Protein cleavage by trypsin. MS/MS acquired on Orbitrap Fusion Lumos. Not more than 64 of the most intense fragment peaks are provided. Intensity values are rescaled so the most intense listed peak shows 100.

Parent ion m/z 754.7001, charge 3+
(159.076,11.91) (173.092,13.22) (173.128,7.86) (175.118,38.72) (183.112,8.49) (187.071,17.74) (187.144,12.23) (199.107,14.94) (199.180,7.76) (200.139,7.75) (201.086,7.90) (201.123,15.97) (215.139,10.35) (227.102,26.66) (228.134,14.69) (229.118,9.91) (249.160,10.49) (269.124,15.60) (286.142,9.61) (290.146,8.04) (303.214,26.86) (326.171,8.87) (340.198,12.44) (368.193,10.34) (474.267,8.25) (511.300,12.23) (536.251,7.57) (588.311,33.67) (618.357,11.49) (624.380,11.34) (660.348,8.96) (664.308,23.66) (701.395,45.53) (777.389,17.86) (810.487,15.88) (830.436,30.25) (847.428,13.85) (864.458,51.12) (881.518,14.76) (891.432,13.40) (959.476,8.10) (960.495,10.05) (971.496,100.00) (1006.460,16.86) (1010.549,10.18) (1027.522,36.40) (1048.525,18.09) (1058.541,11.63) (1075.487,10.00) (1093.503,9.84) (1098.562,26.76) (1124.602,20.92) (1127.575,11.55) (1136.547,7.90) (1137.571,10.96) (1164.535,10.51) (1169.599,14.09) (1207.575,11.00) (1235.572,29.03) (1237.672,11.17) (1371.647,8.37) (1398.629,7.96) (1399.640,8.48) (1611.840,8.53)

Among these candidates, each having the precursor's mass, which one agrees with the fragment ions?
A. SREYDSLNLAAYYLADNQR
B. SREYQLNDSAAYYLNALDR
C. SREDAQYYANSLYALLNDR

Option B: SREYQLNDSAAYYLNALDR.

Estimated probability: 0.99
Peak labels:
175.12 → y1 +R
290.15 → y2 +D
474.27 → y4 +AL
588.31 → y5 +N
701.40 → y6 +L
864.46 → y7 +Y
1027.52 → y8 +Y
1098.56 → y9 +A
1169.60 → y10 +A
1371.65 → y12 +DS
536.25 → b4
664.31 → b5 +Q
777.39 → b6 +L
891.43 → b7 +N
1006.46 → b8 +D
1093.50 → b9 +S
1164.54 → b10 +A
1235.57 → b11 +A
1398.63 → b12 +Y
286.14 → y5-NH3++
847.43 → y7-NH3
1075.49 → b9-H2O
1207.58 → a11
159.08 → internal SA
200.14 → internal LN-CO
201.12 → internal LD-CO
228.13 → internal LN
229.12 → internal LD
1399.64 → b12 M+1